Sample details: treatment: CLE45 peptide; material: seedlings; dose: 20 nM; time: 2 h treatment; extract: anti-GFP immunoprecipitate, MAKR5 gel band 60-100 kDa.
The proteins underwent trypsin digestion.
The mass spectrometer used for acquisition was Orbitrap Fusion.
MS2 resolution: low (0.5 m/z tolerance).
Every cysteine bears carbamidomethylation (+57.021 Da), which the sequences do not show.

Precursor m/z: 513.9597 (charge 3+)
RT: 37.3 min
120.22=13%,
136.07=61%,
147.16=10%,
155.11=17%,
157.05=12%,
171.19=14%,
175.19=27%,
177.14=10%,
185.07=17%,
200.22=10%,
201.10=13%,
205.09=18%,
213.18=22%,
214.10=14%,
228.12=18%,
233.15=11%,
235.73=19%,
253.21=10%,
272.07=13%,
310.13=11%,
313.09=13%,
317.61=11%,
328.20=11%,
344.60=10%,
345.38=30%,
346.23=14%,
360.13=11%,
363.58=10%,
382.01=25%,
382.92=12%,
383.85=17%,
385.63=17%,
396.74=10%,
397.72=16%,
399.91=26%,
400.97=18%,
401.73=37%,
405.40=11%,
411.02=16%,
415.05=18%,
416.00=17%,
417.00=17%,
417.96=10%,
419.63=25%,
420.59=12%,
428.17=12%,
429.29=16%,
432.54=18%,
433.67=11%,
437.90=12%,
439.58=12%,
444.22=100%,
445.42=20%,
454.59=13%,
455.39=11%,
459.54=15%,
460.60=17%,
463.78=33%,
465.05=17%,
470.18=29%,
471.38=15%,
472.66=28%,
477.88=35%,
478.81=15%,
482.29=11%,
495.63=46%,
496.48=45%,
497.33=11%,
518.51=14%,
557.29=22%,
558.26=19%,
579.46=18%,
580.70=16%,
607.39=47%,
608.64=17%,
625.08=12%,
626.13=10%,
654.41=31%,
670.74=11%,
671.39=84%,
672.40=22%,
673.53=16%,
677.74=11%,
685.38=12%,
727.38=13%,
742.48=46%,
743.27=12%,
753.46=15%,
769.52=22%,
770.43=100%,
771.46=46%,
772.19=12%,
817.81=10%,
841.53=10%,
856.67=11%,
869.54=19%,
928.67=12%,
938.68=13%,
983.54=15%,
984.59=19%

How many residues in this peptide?
It contains 13 residues.

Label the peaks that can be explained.
y1 = 175.19, y3 = 345.38, y5 = 557.29, y6 = 671.39, b5 = 607.39, b7 = 869.54, b8 = 983.54, b3-18 = 313.09, b6^2 or y7^2 = 385.63, y4 or b4 = 444.22, y7 or b6 = 770.43, imm(Y) = 136.07, y6 M+1 = 672.40

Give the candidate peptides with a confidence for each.
RSSLYYVNLVGIR (prob. 99%)

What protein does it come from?
Peptidase A1 domain-containing protein (At3g54400, A0A384KZH7), residues 268 to 280; number of other genes with the same peptide: 1.

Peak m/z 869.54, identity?
The peak at m/z 869.54 is b7: the first 7 residues (RSSLYYV), charge 1+.